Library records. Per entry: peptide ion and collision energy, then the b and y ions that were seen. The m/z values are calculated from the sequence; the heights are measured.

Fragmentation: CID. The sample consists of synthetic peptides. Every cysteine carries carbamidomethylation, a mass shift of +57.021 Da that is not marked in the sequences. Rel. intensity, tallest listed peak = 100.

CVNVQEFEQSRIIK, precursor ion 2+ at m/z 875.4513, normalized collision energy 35
Peak: 260.106 / 14 "b2"
Peak: 373.281 / 9 "y3"
Peak: 374.149 / 29 "b3"
Peak: 473.218 / 30 "b4"
Peak: 529.382 / 14 "y4"
Peak: 575.317 / 7 "y9²⁺"
Peak: 601.276 / 17 "b5"
Peak: 616.414 / 47 "y5"
Peak: 639.346 / 6 "y10²⁺"
Peak: 688.880 / 54 "y11²⁺"
Peak: 730.319 / 30 "b6"
Peak: 744.473 / 79 "y6"
Peak: 745.856 / 100 "b12²⁺"
Peak: 795.436 / 26 "y13²⁺"
Peak: 802.398 / 20 "b13²⁺"
Peak: 1006.430 / 4 "b8"
Peak: 1020.584 / 50 "y8"
Peak: 1134.488 / 1 "b9"
Peak: 1149.626 / 47 "y9"
Peak: 1221.521 / 6 "b10"
Peak: 1277.685 / 57 "y10"
Peak: 1376.753 / 24 "y11"
Peak: 1377.622 / 13 "b11"
Peak: 1490.706 / 53 "b12"
Peak: 1603.790 / 39 "b13"

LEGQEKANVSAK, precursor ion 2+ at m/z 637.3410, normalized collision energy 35
Peak: 243.134 / 42 "b2"
Peak: 300.155 / 43 "b3"
Peak: 343.179 / 1 "b6²⁺"
Peak: 359.216 / 2 "y7²⁺"
Peak: 423.738 / 12 "y8²⁺"
Peak: 428.214 / 10 "b4"
Peak: 485.254 / 41 "b9²⁺"
Peak: 487.767 / 35 "y9²⁺"
Peak: 516.278 / 5 "y10²⁺"
Peak: 518.293 / 3 "y5"
Peak: 528.770 / 2 "b10²⁺"
Peak: 557.257 / 4 "b5"
Peak: 564.288 / 2 "b11²⁺"
Peak: 580.799 / 100 "y11²⁺"
Peak: 589.330 / 1 "y6"
Peak: 717.425 / 1 "y7"
Peak: 846.468 / 55 "y8"
Peak: 974.527 / 91 "y9"
Peak: 1127.569 / 32 "b11"

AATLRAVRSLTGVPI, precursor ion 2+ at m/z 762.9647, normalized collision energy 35
Peak: 229.155 / 22 "y2"
Peak: 420.264 / 6 "b8²⁺"
Peak: 463.780 / 6 "b9²⁺"
Peak: 506.811 / 6 "y10²⁺"
Peak: 513.314 / 12 "b5"
Peak: 520.322 / 6 "b10²⁺"
Peak: 570.846 / 6 "b11²⁺"
Peak: 584.352 / 6 "b6"
Peak: 599.376 / 53 "y6"
Peak: 641.404 / 9 "y12²⁺"
Peak: 648.891 / 100 "b13²⁺"
Peak: 683.420 / 16 "b7"
Peak: 691.928 / 6 "y13²⁺"
Peak: 697.417 / 38 "b14²⁺"
Peak: 727.446 / 3 "y14²⁺"
Peak: 839.521 / 9 "b8"
Peak: 842.509 / 6 "y8"
Peak: 941.578 / 6 "y9"
Peak: 1012.615 / 25 "y10"
Peak: 1281.800 / 3 "y12"
Peak: 1296.775 / 3 "b13"

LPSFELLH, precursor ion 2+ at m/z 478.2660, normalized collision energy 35
Peak: 156.077 / 13 "y1"
Peak: 211.144 / 13 "b2"
Peak: 269.161 / 3 "y2"
Peak: 298.176 / 1 "b3"
Peak: 373.198 / 5 "y6²⁺"
Peak: 382.245 / 6 "y3"
Peak: 421.724 / 100 "y7²⁺"
Peak: 445.245 / 5 "b4"
Peak: 511.287 / 11 "y4"
Peak: 574.287 / 3 "b5"
Peak: 658.356 / 5 "y5"
Peak: 687.371 / 4 "b6"
Peak: 745.388 / 31 "y6"
Peak: 800.455 / 9 "b7"
Peak: 842.441 / 7 "y7"

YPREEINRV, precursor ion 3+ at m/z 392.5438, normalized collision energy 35
Peak: 251.161 / 2 "y4²⁺"
Peak: 274.187 / 2 "y2"
Peak: 315.682 / 5 "y5²⁺"
Peak: 338.158 / 16 "b5²⁺"
Peak: 388.230 / 7 "y3"
Peak: 458.254 / 11 "y7²⁺"
Peak: 501.314 / 11 "y4"
Peak: 506.780 / 100 "y8²⁺"
Peak: 529.773 / 3 "b8²⁺"
Peak: 675.310 / 3 "b5"